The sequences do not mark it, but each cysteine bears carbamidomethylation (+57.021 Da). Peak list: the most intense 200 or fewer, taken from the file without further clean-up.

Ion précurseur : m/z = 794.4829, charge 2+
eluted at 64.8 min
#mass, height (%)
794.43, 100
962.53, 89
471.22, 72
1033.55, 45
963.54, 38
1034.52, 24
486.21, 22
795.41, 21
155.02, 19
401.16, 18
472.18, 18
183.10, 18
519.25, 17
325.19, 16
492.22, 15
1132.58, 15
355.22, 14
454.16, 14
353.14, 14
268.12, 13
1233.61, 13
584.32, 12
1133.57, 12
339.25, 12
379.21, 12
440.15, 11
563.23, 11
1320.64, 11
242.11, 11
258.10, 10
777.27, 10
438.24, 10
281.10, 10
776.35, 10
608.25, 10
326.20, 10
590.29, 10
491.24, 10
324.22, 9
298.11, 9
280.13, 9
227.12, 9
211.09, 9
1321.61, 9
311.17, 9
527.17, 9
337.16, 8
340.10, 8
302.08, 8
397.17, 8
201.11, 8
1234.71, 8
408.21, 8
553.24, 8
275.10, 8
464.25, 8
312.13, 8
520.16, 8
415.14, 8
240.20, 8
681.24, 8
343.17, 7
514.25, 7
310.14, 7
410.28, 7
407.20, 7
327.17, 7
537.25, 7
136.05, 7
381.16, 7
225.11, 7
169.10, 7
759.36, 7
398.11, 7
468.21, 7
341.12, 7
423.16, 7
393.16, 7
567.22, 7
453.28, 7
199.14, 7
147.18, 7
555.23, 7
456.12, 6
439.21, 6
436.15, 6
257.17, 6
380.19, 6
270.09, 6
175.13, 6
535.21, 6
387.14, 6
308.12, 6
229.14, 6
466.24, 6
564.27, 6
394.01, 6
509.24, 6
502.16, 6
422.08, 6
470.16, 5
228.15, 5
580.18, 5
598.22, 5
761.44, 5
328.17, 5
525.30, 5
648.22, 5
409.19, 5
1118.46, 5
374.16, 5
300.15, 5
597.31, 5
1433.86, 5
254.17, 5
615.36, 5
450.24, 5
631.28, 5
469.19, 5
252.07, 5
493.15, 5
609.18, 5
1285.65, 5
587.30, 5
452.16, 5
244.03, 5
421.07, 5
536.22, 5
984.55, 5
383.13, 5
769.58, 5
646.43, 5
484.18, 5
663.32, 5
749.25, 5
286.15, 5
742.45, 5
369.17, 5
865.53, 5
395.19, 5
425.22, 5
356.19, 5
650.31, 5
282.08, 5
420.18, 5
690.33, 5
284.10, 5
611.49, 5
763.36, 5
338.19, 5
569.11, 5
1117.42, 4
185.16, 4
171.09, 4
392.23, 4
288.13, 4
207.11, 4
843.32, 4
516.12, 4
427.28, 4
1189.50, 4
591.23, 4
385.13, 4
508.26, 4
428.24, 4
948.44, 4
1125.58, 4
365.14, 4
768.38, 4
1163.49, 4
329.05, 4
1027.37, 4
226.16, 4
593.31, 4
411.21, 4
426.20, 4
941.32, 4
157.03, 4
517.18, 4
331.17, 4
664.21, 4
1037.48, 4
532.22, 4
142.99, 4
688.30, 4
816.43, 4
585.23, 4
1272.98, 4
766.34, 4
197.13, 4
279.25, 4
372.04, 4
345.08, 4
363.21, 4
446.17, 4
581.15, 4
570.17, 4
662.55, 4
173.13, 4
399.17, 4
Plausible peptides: {"GPLSTVAPAPLLPVQK": 0.90}
PTMs: none
Molecular formula: C74H126N18O20
Error: +7.3 ppm
Matched intensity: 32%
Bond coverage: 11 of 15
Protein: Nascent polypeptide-associated complex subunit alpha, muscle-specific form (NACA, E9PAV3)
Residues: 1728-1743
Species: Homo sapiens
Observed mass: 1586.951 Da
Order not fixed by the main ion series: G1-P2, A9-L11, Q15-K16
Annotation: b(2) 155.02, a(3) 240.20, y(2)-NH3 258.10, b(3) 268.12, y(2) 275.10, b(4)-H2O 337.16, b(4) 355.22, y(3) 374.16, b(5)-H2O 438.24, y(4)-NH3 454.16, b(5) 456.12, y(4) 471.22, y(4)+i 472.18, a(6) 527.17, b(6)-H2O 537.25, b(6) 555.23, y(5) 584.32, y(5)+i 585.23, b(7)-H2O 608.25, b(7)-H2O+i 609.18, b(9)-H2O or y(7)-H2O 776.35, y(8) 865.53, y(9) 962.53, y(9)+i 963.54, y(10) 1033.55, y(10)+i 1034.52, y(11) 1132.58, y(11)+i 1133.57, y(12) 1233.61, y(12)+i 1234.71, y(13) 1320.64, y(13)+i 1321.61, y(14) 1433.86

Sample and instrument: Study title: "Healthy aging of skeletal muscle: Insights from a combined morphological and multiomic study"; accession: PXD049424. Species sampled: Homo sapiens. Recorded for this sample: material: skeletal muscle biopsy; clinical group: healthy (no neuromuscular disorder); extract: whole tissue protein lysate, tryptic digest. Enzyme used for proteolysis: trypsin. Spectra from Orbitrap Fusion Lumos, fragmentation method HCD. Fragments were measured at unit resolution, so match them within 0.5 m/z.